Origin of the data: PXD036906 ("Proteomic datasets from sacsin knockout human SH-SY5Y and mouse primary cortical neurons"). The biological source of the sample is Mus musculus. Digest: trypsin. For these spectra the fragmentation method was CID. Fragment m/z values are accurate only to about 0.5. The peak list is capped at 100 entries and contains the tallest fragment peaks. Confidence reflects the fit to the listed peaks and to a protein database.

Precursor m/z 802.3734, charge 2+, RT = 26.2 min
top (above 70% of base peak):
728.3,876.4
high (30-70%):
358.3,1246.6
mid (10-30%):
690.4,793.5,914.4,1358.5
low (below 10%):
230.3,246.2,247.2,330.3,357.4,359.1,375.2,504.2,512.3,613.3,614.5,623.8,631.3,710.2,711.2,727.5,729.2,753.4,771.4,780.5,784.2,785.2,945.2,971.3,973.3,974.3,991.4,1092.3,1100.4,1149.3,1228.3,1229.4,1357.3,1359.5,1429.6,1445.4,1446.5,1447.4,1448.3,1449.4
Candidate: [TMT6plex]-QPGTN[Deamidated]GEGEEEAR (very strong, 99%)
Modifications: a TMT 6/10/11-plex tag on the N-terminus and deamidation on N5; Calculated mass: 1602.7324 Da; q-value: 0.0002; Organism: Mus musculus; Measured neutral mass: 1602.732 Da
Annotation:
y2: 246.2
a1: 330.3
b1: 358.3
b1 13C: 359.1
y3: 375.2
y4: 504.2
b4: 613.3
b4 13C: 614.5
y12^2: 623.8
y6: 690.4
b5: 728.3
b5 13C: 729.2
precursor-H2O^2: 793.5
y8: 876.4
b7: 914.4
y9-H2O: 973.3
y9: 991.4
b9: 1100.4
y12-H2O: 1228.3
y12: 1246.6
b11: 1358.5
b11 13C: 1359.5
b12: 1429.6